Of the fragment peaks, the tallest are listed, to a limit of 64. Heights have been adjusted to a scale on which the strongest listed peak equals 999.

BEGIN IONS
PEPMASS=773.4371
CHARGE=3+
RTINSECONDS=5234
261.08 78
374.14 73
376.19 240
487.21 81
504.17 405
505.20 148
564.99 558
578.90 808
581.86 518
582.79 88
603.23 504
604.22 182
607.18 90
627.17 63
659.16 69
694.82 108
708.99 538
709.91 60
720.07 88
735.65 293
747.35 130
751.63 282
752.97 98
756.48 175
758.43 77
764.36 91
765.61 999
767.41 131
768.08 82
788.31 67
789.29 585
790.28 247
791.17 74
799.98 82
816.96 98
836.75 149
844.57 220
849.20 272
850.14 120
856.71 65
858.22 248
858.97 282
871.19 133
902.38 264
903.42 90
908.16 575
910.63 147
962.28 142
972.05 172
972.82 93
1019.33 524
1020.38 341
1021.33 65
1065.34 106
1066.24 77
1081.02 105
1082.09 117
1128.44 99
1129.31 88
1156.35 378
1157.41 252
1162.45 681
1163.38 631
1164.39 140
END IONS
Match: (tmt)-DYVLELGHPYLWVQK(tmt)
Posterior probability: 99%
Competing matches: -
Chemical formula: C106[13C]8H170N22[15N]2O27 | Calculated monoisotopic mass: 2317.2876 Da | Intensity explained: 75% | Bond coverage: 12 of 14 | Protein match: THO complex subunit 5 homolog (Thoc5, Q8BKT7) | Location: 432-446 | Organism: Mus musculus | Stretches of unproven order: D1-V3
Ions assigned: 376.19 y1 | 504.17 y2 | 603.23 y3 | 789.29 y4 | 902.38 y5 | 1065.34 y6 | 1162.45 y7 | 581.86 y7^2 | 735.65 y10^2 | 799.98 y11^2 | 856.71 y12^2 | 607.18 b3 | 720.07 b4 | 849.20 b5 | 962.28 b6 | 1019.33 b7 | 1156.35 b8 | 578.90 b8^2 | 627.17 b9^2 | 708.99 b10^2 | 765.61 b11^2 | 858.22 b12^2 | 908.16 b13^2 | 972.05 b14^2 | 487.21 y2-17 | 756.48 b11-18^2 | 767.41 precursor-18^3 | 505.20 y2+i | 604.22 y3+i | 790.28 y4+i | 850.14 b5+i | 903.42 y5+i | 1020.38 b7+i | 1066.24 y6+i | 1157.41 b8+i | 1163.38 y7+i

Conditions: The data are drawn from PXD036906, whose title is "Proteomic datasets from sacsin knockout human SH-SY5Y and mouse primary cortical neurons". Sample origin: Mus musculus. Protease for the digest: trypsin. Fragmentation | CID. Low-resolution MS/MS; allow 0.5 m/z on fragment masses.